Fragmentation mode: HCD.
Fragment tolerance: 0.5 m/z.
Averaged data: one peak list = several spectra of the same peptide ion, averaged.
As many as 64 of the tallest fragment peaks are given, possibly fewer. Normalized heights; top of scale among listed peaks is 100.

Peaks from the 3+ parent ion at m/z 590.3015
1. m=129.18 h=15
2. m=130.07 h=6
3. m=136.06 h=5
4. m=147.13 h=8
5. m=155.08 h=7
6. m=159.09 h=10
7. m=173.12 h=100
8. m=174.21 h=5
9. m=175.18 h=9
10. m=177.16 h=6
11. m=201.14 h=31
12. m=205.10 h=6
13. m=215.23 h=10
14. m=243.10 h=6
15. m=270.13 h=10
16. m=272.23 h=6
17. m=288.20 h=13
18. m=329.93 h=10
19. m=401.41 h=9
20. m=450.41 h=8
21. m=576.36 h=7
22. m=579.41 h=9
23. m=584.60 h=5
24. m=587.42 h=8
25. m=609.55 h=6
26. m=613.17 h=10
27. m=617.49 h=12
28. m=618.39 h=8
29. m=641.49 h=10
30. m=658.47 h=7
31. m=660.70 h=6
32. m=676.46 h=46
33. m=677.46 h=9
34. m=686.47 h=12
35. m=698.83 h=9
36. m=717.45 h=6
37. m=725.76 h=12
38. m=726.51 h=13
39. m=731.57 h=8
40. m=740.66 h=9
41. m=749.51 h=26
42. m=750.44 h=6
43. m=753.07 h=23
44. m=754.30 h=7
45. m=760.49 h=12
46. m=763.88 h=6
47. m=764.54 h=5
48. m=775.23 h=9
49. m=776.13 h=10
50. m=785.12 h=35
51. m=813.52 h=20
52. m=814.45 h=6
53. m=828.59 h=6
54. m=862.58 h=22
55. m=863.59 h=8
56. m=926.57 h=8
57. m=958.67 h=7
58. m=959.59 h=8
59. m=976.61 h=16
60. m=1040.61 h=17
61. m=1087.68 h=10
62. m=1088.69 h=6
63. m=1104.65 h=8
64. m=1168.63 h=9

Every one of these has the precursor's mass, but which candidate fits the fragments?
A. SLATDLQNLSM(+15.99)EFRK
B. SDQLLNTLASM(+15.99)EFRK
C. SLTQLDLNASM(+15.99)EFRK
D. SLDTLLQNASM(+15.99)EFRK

A.

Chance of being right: 0.99
Fragment annotation:
mz,ion
147.13,y1
450.41,y3
579.41,y4
726.51,y5
813.52,y6
926.57,y7
1040.61,y8
1168.63,y9
641.49,y10++
698.83,y11++
749.51,y12++
785.12,y13++
201.14,b2
272.23,b3
660.70,b12++
129.18,y1-H2O
740.66,y12-H2O++
776.13,y13-H2O++
173.12,a2
814.45,y6 isotope